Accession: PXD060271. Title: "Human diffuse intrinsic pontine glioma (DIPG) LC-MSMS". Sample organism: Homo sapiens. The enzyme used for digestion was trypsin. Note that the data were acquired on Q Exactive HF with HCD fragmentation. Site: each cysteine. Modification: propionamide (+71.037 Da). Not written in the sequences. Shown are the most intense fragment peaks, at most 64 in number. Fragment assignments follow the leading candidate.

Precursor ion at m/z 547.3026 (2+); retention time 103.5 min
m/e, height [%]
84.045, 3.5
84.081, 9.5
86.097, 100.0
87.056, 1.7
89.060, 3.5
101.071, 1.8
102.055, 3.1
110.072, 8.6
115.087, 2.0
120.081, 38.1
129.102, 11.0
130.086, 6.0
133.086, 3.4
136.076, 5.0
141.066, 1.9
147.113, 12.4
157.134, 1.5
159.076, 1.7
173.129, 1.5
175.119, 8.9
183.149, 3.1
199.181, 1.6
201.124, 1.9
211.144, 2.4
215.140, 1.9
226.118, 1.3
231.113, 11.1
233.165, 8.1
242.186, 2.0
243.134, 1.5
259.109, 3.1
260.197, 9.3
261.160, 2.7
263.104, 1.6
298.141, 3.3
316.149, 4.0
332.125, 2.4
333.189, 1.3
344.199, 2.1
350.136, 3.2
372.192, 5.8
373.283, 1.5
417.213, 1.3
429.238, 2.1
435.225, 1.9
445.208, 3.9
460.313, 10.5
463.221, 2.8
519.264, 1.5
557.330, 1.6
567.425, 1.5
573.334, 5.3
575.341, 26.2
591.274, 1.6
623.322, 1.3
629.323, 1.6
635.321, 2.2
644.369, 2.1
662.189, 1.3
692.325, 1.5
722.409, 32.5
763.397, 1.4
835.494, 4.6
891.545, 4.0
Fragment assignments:
147.113,y1+ +K
260.197,y2+ +L
373.283,y3+ +I
460.313,y4+ +S
575.341,y5+ +D
722.409,y6+ +F
835.494,y7+ +L
259.109,b2+ +[Gln->pyro-Glu]-QF
372.192,b3+ +L
519.264,b4+ +F
129.102,y1-H2O+
130.086,y1-NH3+
242.186,y2-H2O+
557.330,y5-H2O+
84.045,a1+
231.113,a2+
344.199,a3+
173.129,internal-SI-CO
201.124,internal-SI
233.165,internal-FL-CO
261.160,internal-FL
263.104,internal-FD
298.141,internal-DSI-H2O
316.149,internal-DSI
332.125,internal-FDS-H2O
350.136,internal-FDS
429.238,internal-DSIL
463.221,internal-LFDS
84.081,K-NH3 immonium
86.097,L/I immonium
101.071,Q immonium
120.081,F immonium
Rank 1: [Gln->pyro-Glu]-QFLFDSILK, probability 0.99
Theoretical neutral mass: 1092.5855 Da
Precursor mass error: +4.7 ppm
Backbone bonds with an ion: 7 of 8
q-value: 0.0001
From protein: Transcription elongation factor, mitochondrial (TEFM, Q96QE5)
Position in protein: 302-310
Neutral mass: 1092.591 Da
Order not fixed by the main ion series: Q1-F2